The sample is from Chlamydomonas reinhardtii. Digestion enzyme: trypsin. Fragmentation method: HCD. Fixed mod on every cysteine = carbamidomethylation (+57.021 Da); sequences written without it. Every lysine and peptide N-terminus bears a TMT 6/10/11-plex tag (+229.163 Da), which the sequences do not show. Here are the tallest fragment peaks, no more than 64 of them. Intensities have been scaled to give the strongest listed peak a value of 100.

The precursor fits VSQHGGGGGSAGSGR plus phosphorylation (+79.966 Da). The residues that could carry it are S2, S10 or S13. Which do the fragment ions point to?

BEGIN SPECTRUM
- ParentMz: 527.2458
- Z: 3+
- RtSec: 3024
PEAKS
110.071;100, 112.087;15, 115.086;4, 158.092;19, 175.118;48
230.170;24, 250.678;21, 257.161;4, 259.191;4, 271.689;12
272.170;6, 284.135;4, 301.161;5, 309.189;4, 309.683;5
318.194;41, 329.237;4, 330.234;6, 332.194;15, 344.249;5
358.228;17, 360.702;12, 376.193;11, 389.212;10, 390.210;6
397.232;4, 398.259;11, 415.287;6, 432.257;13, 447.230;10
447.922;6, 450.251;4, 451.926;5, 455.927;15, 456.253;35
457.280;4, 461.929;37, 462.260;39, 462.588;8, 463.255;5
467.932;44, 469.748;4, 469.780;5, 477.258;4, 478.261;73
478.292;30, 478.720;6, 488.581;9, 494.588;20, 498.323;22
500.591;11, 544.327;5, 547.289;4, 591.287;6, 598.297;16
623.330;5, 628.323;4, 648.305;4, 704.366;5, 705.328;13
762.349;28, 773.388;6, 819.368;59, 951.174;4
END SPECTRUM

The modification is on S2: VS[Phospho]QHGGGGGSAGSGR. Modification at S2 explains y9 at 705.328, y10 at 762.349 and y11 at 819.368; modification at S10 does not. Localization to S2 is in line with y9 at 705.328, y10 at 762.349 and y11 at 819.368; localization to S13 is not.

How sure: very high, 99%
Labelled peaks:
ion	m/z
imm H	110.071
imm R-17	112.087
y1-17	158.092
y1	175.118
whole tag	230.170
y3-18	301.161
b1	329.237
b4-98(2+)	332.194
b5-98(2+)	360.702
y4	376.193
b6-98(2+)	389.212
b2-98	398.259
y5	447.230
y12(2+)	478.720
precursor-98(3+)	494.588
y7	591.287
y8	648.305
y9	705.328
y10	762.349
y11	819.368